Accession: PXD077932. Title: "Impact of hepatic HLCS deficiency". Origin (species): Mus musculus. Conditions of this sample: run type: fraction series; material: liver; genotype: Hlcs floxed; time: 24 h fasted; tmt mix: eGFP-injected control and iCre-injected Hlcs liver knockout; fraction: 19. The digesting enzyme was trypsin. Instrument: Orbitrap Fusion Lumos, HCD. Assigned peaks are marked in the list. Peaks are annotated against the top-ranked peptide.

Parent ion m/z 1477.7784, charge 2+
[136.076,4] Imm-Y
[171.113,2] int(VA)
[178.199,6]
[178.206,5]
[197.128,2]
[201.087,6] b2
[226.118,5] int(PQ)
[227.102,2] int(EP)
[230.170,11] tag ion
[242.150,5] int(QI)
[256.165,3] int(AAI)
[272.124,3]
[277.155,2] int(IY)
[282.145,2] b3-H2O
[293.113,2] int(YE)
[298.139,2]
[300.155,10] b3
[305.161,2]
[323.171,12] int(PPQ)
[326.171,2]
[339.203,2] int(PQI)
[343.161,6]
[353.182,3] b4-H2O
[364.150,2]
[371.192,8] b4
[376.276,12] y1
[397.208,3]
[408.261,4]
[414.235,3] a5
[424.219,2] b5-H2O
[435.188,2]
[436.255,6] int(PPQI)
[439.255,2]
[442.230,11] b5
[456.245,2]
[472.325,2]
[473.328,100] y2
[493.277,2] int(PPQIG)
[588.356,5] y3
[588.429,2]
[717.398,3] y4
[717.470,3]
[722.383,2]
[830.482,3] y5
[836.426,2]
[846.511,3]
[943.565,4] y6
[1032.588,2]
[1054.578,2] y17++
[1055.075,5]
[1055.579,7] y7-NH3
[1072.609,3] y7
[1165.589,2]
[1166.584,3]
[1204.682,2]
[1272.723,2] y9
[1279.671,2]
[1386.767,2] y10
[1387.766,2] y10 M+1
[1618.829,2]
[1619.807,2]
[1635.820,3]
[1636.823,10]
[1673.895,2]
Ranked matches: {"AEVAAIYEPPQIGTQNSLELLEDPK[TMT6plex]": "99%"}
Modifications: a TMT 6/10/11-plex tag on K25 | Formula: C129[13C]4H213N30[15N]O44 | Mass error: -2.2 ppm | Bonds covered: 14 of 24 | From protein: Nuclear protein localization protein 4 homolog (Nploc4, P60670) | Residues: 268-292 | Observed mass: 2953.542 Da